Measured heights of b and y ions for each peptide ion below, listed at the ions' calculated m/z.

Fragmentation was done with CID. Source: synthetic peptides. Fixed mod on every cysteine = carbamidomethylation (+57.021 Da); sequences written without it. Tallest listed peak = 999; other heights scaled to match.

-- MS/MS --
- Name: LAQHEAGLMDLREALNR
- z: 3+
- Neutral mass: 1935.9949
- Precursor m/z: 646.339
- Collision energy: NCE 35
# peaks
185.128 / 4 b2
201.627 / 1 y3 2+
225.627 / 1 b4 2+
237.145 / 1 y4 2+
289.162 / 3 y2
313.187 / 13 b3
354.177 / 1 b7 2+
379.717 / 8 y6 2+
402.246 / 3 y3
436.259 / 999 y7 2+
450.246 / 30 b4
473.283 / 29 y4
476.239 / 2 b9 2+
493.773 / 27 y8 2+
533.753 / 2 b10 2+
559.293 / 26 y9 2+
579.289 / 565 b5
590.295 / 2 b11 2+
602.326 / 26 y5
615.835 / 9 y10 2+
650.326 / 4 b6
668.346 / 9 b12 2+
679.864 / 281 y12 2+
707.347 / 8 b7
732.867 / 12 b13 2+
744.385 / 305 y13 2+
758.427 / 3 y6
768.385 / 4 b14 2+
812.915 / 455 y14 2+
820.431 / 23 b8
824.927 / 8 b15 2+
871.511 / 11 y7
881.949 / 36 b16 2+
912.463 / 17 y16 2+
951.472 / 9 b9
986.538 / 1 y8
1066.499 / 199 b10
1117.578 / 1 y9
1179.583 / 2 b11
1335.684 / 1 b12

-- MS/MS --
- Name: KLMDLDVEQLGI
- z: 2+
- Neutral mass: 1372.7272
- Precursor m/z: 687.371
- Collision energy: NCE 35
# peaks
242.186 / 62 b2
302.207 / 196 y3
373.227 / 75 b3
408.220 / 4 b7 2+
430.266 / 124 y4
488.254 / 104 b4
536.771 / 309 b9 2+
559.309 / 251 y5
593.313 / 942 b10 2+
601.338 / 428 b5
621.824 / 999 b11 2+
658.377 / 152 y6
716.365 / 140 b6
773.404 / 233 y7
815.433 / 530 b7
886.488 / 186 y8
944.476 / 266 b8
1001.515 / 102 y9
1072.534 / 658 b9
1132.555 / 48 y10
1185.618 / 331 b10
1242.640 / 145 b11
1245.640 / 6 y11

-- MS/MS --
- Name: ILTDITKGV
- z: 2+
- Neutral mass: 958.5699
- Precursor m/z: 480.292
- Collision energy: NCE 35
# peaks
175.108 / 59 y2
227.175 / 340 b2
303.203 / 47 y3
316.684 / 1 y6 2+
328.223 / 65 b3
367.208 / 51 y7 2+
393.242 / 9 b7 2+
404.250 / 105 y4
421.753 / 20 b8 2+
423.750 / 15 y8 2+
443.250 / 57 b4
517.334 / 72 y5
556.334 / 60 b5
632.361 / 130 y6
657.382 / 38 b6
733.409 / 999 y7
785.477 / 128 b7
842.498 / 49 b8
846.493 / 36 y8

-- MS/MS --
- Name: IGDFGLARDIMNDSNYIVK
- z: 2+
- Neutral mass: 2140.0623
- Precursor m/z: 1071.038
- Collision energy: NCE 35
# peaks
359.265 / 34 y3
433.208 / 13 b4
473.243 / 7 b9 2+
490.230 / 15 b5
522.329 / 30 y4
542.261 / 7 y9 2+
595.305 / 19 b11 2+
603.314 / 12 b6
636.372 / 25 y5
652.327 / 8 b12 2+
656.316 / 8 y11 2+
674.351 / 13 b7
709.840 / 41 b13 2+
723.404 / 276 y6
734.367 / 8 y12 2+
753.356 / 12 b14 2+
769.885 / 28 y13 2+
810.378 / 89 b15 2+
826.427 / 52 y14 2+
830.452 / 48 b8
838.430 / 56 y7
854.938 / 38 y15 2+
891.909 / 404 b16 2+
928.472 / 999 y16 2+
945.479 / 177 b9
948.451 / 59 b17 2+
952.473 / 52 y8
997.986 / 15 b18 2+
1014.496 / 22 y18 2+
1058.563 / 100 b10
1083.514 / 28 y9
1189.603 / 133 b11
1196.598 / 81 y10
1303.646 / 70 b12
1311.625 / 35 y11
1418.673 / 350 b13
1467.726 / 14 y12
1505.705 / 26 b14
1538.763 / 16 y13
1619.748 / 41 b15
1651.847 / 5 y14
1708.869 / 4 y15
1782.812 / 57 b16
1895.896 / 79 b17
1970.964 / 1 y17
1994.964 / 25 b18

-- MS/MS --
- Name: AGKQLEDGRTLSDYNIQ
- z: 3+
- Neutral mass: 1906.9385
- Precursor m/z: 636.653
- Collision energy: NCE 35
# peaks
257.161 / 1 b3
260.160 / 12 y2
314.177 / 1 b6 2+
371.690 / 1 b7 2+
374.203 / 4 y3
385.219 / 1 b4
400.201 / 1 b8 2+
478.251 / 3 b9 2+
498.303 / 2 b5
528.775 / 3 b10 2+
537.267 / 4 y4
555.283 / 2 y9 2+
583.794 / 2 y10 2+
585.317 / 17 b11 2+
627.346 / 3 b6
628.833 / 7 b12 2+
641.307 / 1 y11 2+
652.294 / 1 y5
686.347 / 27 b13 2+
705.828 / 1 y12 2+
739.326 / 5 y6
742.373 / 7 b7
762.370 / 1 y13 2+
767.878 / 36 b14 2+
799.394 / 1 b8
824.900 / 222 b15 2+
826.400 / 83 y14 2+
852.410 / 2 y7
881.442 / 999 b16 2+
890.447 / 1 y15 2+
953.457 / 1 y8
955.496 / 1 b9
1056.543 / 1 b10
1109.559 / 1 y9
1169.627 / 1 b11
1281.607 / 1 y11
1371.686 / 1 b13

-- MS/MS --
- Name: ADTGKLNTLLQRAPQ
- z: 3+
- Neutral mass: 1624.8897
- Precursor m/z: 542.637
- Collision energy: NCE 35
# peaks
187.071 / 49 b2
236.137 / 3 y4 2+
237.121 / 2 b5 2+
244.129 / 375 y2
288.119 / 28 b3
293.663 / 4 b6 2+
300.167 / 82 y5 2+
315.166 / 74 y3
345.140 / 12 b4
350.685 / 3 b7 2+
356.709 / 386 y6 2+
401.209 / 23 b8 2+
413.251 / 132 y7 2+
457.751 / 313 b9 2+
463.775 / 67 y8 2+
471.267 / 273 y4
473.235 / 59 b5
514.293 / 692 b10 2+
520.796 / 114 y9 2+
577.338 / 48 y10 2+
578.322 / 147 b11 2+
586.320 / 57 b6
599.326 / 999 y5
641.385 / 25 y11 2+
656.373 / 272 b12 2+
669.896 / 151 y12 2+
691.891 / 664 b13 2+
700.362 / 39 b7
712.410 / 569 y6
720.420 / 503 y13 2+
740.418 / 214 b14 2+
777.934 / 50 y14 2+
801.410 / 67 b8
825.494 / 60 y7
914.494 / 161 b9
926.542 / 5 y8
1027.578 / 34 b10

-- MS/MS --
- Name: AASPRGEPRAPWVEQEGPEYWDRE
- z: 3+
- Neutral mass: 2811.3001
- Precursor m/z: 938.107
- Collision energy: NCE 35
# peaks
303.138 / 1 y4 2+
304.162 / 64 y2
327.166 / 2 b4
335.169 / 1 b7 2+
419.188 / 8 y3
449.190 / 2 y6 2+
461.746 / 35 b9 2+
483.267 / 24 b5
497.265 / 14 b10 2+
497.717 / 14 y7 2+
526.228 / 2 y8 2+
540.289 / 20 b6
545.791 / 5 b11 2+
605.268 / 24 y4
669.331 / 382 b7
688.365 / 24 b13 2+
719.299 / 1 y11 2+
752.886 / 151 b14 2+
766.384 / 12 b8
768.331 / 110 y5
816.916 / 48 b15 2+
861.873 / 53 y13 2+
881.437 / 247 b16 2+
897.374 / 21 y6
909.948 / 22 b17 2+
910.400 / 42 y14 2+
922.485 / 12 b9
945.918 / 4 y15 2+
958.474 / 20 b18 2+
993.522 / 5 b10
994.427 / 49 y7
1022.995 / 221 b19 2+
1023.969 / 80 y16 2+
1051.448 / 204 y8
1072.495 / 999 y17 2+
1090.575 / 33 b11
1104.527 / 63 b20 2+
1137.016 / 5 y18 2+
1165.527 / 59 y19 2+
1180.491 / 37 y9
1197.567 / 39 b21 2+
1243.578 / 1 y20 2+
1255.080 / 397 b22 2+
1276.655 / 5 b12
1308.549 / 49 y10
1335.620 / 1 y22 2+
1375.723 / 1 b13
1437.592 / 28 y11
1504.766 / 3 b14
1536.660 / 14 y12
1722.740 / 3 y13
1761.867 / 1 b16
1819.792 / 16 y14
1890.829 / 10 y15
1915.941 / 1 b18

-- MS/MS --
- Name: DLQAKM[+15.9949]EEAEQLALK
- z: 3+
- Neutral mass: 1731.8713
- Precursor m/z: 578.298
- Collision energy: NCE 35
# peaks
166.121 / 1 y3 2+
222.663 / 2 y4 2+
229.118 / 96 b2
260.197 / 92 y2
331.234 / 78 y3
351.213 / 21 y6 2+
352.176 / 15 b6 2+
357.177 / 61 b3
386.732 / 67 y7 2+
416.697 / 40 b7 2+
428.214 / 60 b4
444.318 / 75 y4
451.253 / 21 y8 2+
481.218 / 264 b8 2+
515.774 / 22 y9 2+
516.737 / 279 b9 2+
572.377 / 74 y5
581.258 / 3 b10 2+
589.292 / 25 y10 2+
645.288 / 119 b11 2+
653.340 / 100 y11 2+
688.858 / 644 y12 2+
701.419 / 352 y6
701.830 / 352 b12 2+
703.344 / 43 b6
737.348 / 543 b13 2+
752.887 / 999 y13 2+
772.456 / 285 y7
793.890 / 465 b14 2+
832.387 / 29 b7
901.499 / 23 y8
961.430 / 51 b8
1030.542 / 18 y9
1032.467 / 20 b9
1161.509 / 7 b10
1177.577 / 3 y10
1289.568 / 1 b11
1473.689 / 1 b13